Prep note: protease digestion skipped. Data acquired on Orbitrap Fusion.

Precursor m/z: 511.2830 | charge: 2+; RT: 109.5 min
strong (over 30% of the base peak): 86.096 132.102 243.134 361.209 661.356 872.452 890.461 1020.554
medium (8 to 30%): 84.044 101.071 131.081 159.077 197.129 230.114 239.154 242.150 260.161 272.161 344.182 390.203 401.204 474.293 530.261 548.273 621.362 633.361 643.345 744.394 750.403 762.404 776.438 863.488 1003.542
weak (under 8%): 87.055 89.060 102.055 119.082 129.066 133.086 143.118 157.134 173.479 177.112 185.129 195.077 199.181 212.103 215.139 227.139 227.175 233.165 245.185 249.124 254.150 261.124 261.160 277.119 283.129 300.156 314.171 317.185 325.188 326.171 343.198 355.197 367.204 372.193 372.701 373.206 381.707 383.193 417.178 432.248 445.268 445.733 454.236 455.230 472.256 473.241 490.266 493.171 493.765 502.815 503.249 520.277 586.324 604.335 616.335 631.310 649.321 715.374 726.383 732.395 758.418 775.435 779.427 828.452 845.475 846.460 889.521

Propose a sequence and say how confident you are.
  SALEFLTQL (0.99)

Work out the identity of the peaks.
y1 (132.10); y2 (260.16); y3 (361.21); y4 (474.29); y5 (621.36); y6 (750.40); y7 (863.49); b2 (159.08); b3 (272.16); b4 (401.20); b5 (548.27); b6 (661.36); b7 (762.40); b8 (890.46); y2-18 (242.15); y2-17 (243.13); y3-18 (343.20); y3-17 (344.18); y5-17 (604.34); y6-18 (732.40); y7-18 (845.48); y7-17 (846.46); b3-18 (254.15); b4-18 (383.19); b5-18 (530.26); b6-18 (643.35); b7-18 (744.39); b8-18 (872.45); a2 (131.08); a4 (373.21); a5 (520.28); a6 (633.36); internal AL-28 (157.13); internal AL (185.13); internal LT-18 (197.13); internal TQ-18 (212.10); internal LT (215.14); internal TQ (230.11); internal FL-28 (233.17); internal EF-28 (249.12); internal FL (261.16); internal EF (277.12); internal ALE (314.17); internal LEF-18 (372.19); internal LEF (390.20); internal FLTQ (490.27); imm. E-18 (84.04); imm. L/I (86.10); imm. Q (101.07); imm. E (102.06)